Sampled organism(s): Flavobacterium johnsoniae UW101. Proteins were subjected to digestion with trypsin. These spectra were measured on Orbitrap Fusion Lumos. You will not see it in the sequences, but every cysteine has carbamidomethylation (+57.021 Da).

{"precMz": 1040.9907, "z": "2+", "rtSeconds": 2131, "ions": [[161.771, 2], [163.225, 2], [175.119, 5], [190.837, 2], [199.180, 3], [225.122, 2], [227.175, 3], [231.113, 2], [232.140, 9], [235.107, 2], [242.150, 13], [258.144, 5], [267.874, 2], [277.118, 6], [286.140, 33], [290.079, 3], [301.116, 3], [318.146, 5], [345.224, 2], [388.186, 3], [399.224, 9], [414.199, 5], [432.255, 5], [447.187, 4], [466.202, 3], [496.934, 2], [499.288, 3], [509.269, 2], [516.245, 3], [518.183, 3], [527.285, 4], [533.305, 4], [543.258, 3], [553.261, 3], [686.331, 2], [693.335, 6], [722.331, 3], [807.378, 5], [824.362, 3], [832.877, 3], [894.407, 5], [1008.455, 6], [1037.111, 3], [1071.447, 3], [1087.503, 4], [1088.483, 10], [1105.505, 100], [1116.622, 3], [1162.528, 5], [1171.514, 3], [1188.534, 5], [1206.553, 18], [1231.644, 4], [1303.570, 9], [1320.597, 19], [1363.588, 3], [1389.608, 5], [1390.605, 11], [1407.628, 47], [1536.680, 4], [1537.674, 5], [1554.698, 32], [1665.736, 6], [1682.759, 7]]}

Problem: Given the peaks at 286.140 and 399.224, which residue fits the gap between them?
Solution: Spacing 113.084 -> leucine or isoleucine (L/I), residue mass 113.084.

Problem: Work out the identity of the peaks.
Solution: 1105.505 y(10); 1407.628 y(13); 286.140 b(3); 1554.698 y(14); 1320.597 y(12); 1206.553 y(11); 242.150 int(LQ); 1390.605 y(13)-NH3; 1088.483 y(10)-NH3; 1303.570 y(12)-NH3; 399.224 b(4); 232.140 y(2); 1682.759 y(15); 1008.455 y(9); 693.335 y(6); 1665.736 y(15)-NH3; 1389.608 y(13)-H2O; 894.407 y(8); 432.255 y(4); 258.144 a(3); 1537.674 y(14)-NH3; 807.378 y(7); 175.119 y(1); 1188.534 y(11)-H2O; 1087.503 y(10)-H2O; 1536.680 y(14)-H2O; 527.285 b(5); 533.305 y(5); 553.261 y(10) 2+; 227.175 int(IL); 832.877 y(15)-H2O 2+; 499.288 a(5); 199.180 int(IL-CO); 509.269 b(5)-H2O; 235.107 int(FS); 345.224 y(3)

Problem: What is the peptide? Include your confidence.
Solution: GDILQFSNTPNSNCTSLGR 99%

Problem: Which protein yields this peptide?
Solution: L,D-transpeptidase catalytic domain (Fjoh_3199, A5FF01), residues 99 to 117.

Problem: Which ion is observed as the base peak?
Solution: For m/z 1105.505, the assignment is y(10): the last 10 residues (PNSNCTSLGR), charge 1+.